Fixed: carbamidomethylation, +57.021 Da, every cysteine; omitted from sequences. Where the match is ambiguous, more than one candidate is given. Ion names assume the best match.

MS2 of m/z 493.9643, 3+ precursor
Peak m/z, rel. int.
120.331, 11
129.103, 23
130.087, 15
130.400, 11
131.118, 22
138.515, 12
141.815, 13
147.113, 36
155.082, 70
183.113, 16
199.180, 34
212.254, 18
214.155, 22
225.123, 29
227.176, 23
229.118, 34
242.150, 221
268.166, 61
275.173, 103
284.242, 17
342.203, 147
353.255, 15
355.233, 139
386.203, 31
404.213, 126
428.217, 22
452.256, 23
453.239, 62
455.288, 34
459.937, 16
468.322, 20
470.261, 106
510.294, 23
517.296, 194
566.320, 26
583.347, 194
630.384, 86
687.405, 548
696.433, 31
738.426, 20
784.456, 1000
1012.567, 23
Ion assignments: y1 = 147.113, y3 = 275.173, y4 = 404.213, y5 = 517.296, y6 = 630.384, y7 = 687.405, y8 = 784.456, y10 = 1012.567, b2 = 242.150, b3 = 355.233, b4 = 468.322, b5 = 583.347, b6 = 696.433, y1-H2O = 129.103, y1-NH3 = 130.087, y4-H2O = 386.203, b2-NH3 = 225.123, b5-NH3 = 566.320, a2 = 214.155, int PG = 155.082, int LL-CO = 199.180, int LL = 227.176, int LD = 229.118, int LPG = 268.166, int LLD = 342.203, int LLDL = 455.288, int QLLD = 470.261, int PGIIE = 510.294
Sequence: IQLLDLPGIIEGAK (confidence 99%)
PTMs: none; Molecular formula: C68H118N16O20; Precursor mass error: +0.2 ppm; Cleavages seen: 11 of 13; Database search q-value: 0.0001; Order taken from the database: I1-Q2, G12-A13

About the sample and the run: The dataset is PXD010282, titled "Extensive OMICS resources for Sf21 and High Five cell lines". Species listed for the study: Spodoptera frugiperda and Trichoplusia ni. The sample was digested using trypsin. Charge deconvolution was applied to those fragments whose charge was readable.